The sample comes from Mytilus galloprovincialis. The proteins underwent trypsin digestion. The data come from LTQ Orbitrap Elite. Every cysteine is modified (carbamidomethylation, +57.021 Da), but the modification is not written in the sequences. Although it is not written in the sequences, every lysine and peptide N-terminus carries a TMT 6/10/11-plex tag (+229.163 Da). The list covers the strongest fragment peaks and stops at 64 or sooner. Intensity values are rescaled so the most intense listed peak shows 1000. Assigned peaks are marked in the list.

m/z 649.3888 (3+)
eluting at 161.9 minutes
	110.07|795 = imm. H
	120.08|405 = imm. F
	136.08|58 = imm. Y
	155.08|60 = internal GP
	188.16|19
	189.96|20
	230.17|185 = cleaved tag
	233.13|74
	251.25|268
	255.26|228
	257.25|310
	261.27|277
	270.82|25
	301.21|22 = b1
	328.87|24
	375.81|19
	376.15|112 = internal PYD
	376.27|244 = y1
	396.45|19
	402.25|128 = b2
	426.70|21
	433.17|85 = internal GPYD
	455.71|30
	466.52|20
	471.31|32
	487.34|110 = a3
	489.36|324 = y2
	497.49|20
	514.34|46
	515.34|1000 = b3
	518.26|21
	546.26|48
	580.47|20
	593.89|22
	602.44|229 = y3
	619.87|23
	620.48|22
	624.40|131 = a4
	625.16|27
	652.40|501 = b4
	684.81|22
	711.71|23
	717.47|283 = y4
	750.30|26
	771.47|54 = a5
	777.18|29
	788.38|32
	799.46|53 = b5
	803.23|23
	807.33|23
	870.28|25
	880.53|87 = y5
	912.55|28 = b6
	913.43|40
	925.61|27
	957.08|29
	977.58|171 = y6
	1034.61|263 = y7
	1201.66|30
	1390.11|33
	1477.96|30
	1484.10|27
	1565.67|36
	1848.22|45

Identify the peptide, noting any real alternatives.
ATLHFIGPYDILK
How sure: 99%

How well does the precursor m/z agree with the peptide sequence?
The theoretical value, m/z 649.3887, yields a relative error of +0.2 ppm.

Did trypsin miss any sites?
Zero.

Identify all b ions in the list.
b1, b2, b3, b4, b5 and b6.